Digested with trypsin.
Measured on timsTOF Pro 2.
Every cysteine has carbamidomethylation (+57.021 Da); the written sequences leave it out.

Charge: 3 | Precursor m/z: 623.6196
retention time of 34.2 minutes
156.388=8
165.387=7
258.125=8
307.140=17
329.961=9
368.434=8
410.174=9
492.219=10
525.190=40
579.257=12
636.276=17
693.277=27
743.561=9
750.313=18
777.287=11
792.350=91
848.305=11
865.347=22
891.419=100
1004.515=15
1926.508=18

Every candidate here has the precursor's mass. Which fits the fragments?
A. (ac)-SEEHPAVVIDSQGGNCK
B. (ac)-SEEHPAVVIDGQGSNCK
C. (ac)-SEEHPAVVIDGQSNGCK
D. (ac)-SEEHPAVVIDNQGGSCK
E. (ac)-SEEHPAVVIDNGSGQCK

(E)
Looking at matched b and y ions, we get 8 for A, 8 for B, 8 for C, 9 for D and 11 for E.

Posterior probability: 99%
Peaks accounted for:
307.140,y2
492.219,y4
525.190,b4
579.257,y5
636.276,y6
693.277,b6
750.313,y7
792.350,b7
848.305,y8-NH3
865.347,y8
891.419,b8
1004.515,b9